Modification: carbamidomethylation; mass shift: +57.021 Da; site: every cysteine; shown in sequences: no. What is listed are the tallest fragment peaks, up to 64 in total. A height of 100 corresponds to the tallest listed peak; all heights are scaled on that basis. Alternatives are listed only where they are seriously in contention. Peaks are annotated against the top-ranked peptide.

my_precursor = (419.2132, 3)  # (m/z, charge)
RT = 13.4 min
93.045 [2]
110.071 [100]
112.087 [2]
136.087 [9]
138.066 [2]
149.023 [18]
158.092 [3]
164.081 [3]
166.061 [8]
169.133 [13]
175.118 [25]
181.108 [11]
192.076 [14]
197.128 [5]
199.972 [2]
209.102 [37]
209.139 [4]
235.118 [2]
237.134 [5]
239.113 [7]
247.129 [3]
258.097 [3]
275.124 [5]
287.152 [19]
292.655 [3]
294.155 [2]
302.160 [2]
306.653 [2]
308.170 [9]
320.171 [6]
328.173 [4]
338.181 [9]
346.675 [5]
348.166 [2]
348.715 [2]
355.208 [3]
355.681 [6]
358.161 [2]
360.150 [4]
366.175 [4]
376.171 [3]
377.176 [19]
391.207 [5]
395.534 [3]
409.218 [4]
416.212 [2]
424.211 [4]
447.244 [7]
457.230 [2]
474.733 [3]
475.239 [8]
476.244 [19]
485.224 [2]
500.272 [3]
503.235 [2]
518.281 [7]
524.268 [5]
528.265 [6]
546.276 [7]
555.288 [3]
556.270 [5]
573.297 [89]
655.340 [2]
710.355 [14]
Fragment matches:
| m/z | ion |
|---|---|
| 175.12 | y(1) +R |
| 377.18 | y(3) +SD |
| 476.24 | y(4) +V |
| 573.30 | y(5) +P |
| 287.15 | y(5)++ |
| 710.36 | y(6) +H |
| 355.68 | y(6)++ |
| 424.21 | y(7)++ +H |
| 474.73 | y(8)++ +T |
| 524.27 | y(9)++ +V |
| 395.53 | y(10)+++ +H |
| 209.10 | b(2) +AH |
| 308.17 | b(3) +V |
| 409.22 | b(4) +T |
| 546.28 | b(5) +H |
| 158.09 | y(1)-NH3 |
| 360.15 | y(3)-NH3 |
| 555.29 | y(5)-H2O |
| 556.27 | y(5)-NH3 |
| 346.68 | y(6)-H2O++ |
| 391.21 | b(4)-H2O |
| 528.27 | b(5)-H2O |
| 181.11 | a(2) |
| 518.28 | a(5) |
| 169.13 | internal-PV-CO |
| 197.13 | internal-PV |
| 209.14 | internal-HV-CO |
| 235.12 | internal-HP |
| 237.13 | internal-HV |
| 239.11 | internal-TH |
| 247.13 | internal-HH-CO |
| 275.12 | internal-HH |
| 320.17 | internal-HVT-H2O |
| 338.18 | internal-HVT |
| 358.16 | internal-THH-H2O |
| 376.17 | internal-THH |
| 475.24 | internal-HVTH |
| 110.07 | Imm-H |
| 112.09 | Imm-R-NH3 |
Peptide: AHVTHHPVSDR
ID confidence: 0.99
Lower-ranked matches: none in contention
Intensity explained: 82%
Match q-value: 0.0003
Residues whose order the peaks leave open: S9-D10

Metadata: The material is from Bos taurus. The sample: strain: TBL20 (BL20 infected with Theileria annulata Hissar); material: extracellular vesicles from culture supernatant; treatment: Theileria annulata infection; time: 12 hours conditioning; medium: RPMI with 20% EV-depleted fetal calf serum; extract: ultracentrifugation EV pellet, tryptic digest. The peptides come from proteins digested with trypsin. Mass spectrometer: Q Exactive.